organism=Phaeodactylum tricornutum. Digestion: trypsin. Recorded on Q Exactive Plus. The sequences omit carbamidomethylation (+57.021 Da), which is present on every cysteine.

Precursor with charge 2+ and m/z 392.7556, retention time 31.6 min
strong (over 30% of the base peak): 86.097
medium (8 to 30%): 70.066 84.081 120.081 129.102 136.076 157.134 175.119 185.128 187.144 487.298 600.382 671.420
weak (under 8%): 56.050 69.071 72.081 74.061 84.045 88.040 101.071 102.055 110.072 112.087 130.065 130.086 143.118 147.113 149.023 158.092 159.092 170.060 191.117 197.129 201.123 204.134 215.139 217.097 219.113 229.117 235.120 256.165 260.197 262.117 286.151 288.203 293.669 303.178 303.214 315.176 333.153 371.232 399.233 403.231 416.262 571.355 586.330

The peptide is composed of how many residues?
Length: 7 residues.

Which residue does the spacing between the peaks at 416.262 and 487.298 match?
The residue matching the gap of 71.036 is alanine (A), residue mass 71.037.

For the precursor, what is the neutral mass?
Neutral mass: 783.497 Da; formula: (m/z − 1.00728) × 2.

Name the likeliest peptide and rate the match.
IAIALQR [high]

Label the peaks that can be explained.
84.05 is imm. Q-NH3, 86.10 is imm. L/I, 101.07 is imm. Q, 112.09 is imm. R-NH3, 157.13 is a2, 158.09 is y1-NH3, 175.12 is y1, 185.13 is b2, 256.17 is internal-AIA, 286.15 is y2-NH3, 303.18 is y2, 399.23 is y3-NH3, 416.26 is y3, 487.30 is y4, 600.38 is y5, 671.42 is y6

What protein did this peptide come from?
Vps53 N-terminal domain-containing protein (PTTT1_LOCUS27750, A0A8J9S708), residues 92 to 98.